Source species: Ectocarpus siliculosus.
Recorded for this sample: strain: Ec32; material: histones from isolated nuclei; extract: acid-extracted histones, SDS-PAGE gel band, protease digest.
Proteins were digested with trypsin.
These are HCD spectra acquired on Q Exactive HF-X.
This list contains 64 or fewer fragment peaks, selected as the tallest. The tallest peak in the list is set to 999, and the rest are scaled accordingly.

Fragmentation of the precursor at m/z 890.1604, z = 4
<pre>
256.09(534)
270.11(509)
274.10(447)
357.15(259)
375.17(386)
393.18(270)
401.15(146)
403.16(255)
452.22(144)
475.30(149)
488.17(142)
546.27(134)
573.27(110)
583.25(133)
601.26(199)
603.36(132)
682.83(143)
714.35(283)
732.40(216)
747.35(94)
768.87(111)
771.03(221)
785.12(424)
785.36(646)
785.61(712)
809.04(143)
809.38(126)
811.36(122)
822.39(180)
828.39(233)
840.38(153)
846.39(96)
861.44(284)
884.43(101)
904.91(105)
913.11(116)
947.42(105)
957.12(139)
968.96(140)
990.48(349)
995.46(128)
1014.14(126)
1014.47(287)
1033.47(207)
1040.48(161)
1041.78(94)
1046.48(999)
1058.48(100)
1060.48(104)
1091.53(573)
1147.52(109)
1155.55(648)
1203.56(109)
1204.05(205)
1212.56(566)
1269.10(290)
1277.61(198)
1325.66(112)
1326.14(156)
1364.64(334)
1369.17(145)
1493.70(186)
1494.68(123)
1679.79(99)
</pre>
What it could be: {"EGSFPGDMSLINPFEKEWESWTEEEQATKR": "99%"}
PTMs: none | Precursor mass error: +0.9 ppm | Intensity explained: 64% | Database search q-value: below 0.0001 | Organism: Ectocarpus siliculosus | Observed mass: 3556.612 Da | Residues the ladder does not order: E1-S3, G6-M8, P13-F14, A27-R30
Fragment annotation:
<pre>
256.09(534) b3-18
270.11(509) internal PGD
274.10(447) b3
357.15(259) internal SWT-18
375.17(386) internal SWT
393.18(270) none
401.15(146) internal PGDM
403.16(255) b4-18
452.22(144) none
475.30(149) y4
488.17(142) none
546.27(134) y9^2
573.27(110) internal EKEW
583.25(133) none
601.26(199) internal PGDMSL
603.36(132) y5
682.83(143) y11^2
714.35(283) none
732.40(216) y6
747.35(94) y12^2
768.87(111) none
771.03(221) none
785.12(424) none
785.36(646) none
785.61(712) none
809.04(143) none
809.38(126) none
811.36(122) none
822.39(180) none
828.39(233) none
840.38(153) y13^2
846.39(96) y20^3
861.44(284) y7
884.43(101) none
904.91(105) y14^2
913.11(116) y22^3
947.42(105) none
957.12(139) none
968.96(140) y15^2
990.48(349) y8
995.46(128) none
1014.14(126) y25^3
1014.47(287) none
1033.47(207) y16^2
1040.48(161) none
1041.78(94) none
1046.48(999) y26^3
1058.48(100) none
1060.48(104) none
1091.53(573) y9
1147.52(109) none
1155.55(648) y18^2
1203.56(109) y19-18^2
1204.05(205) y19-17^2
1212.56(566) y19^2
1269.10(290) y20^2
1277.61(198) y10
1325.66(112) y21^2
1326.14(156) none
1364.64(334) y11
1369.17(145) y22^2
1493.70(186) y12
1494.68(123) none
1679.79(99) y13
</pre>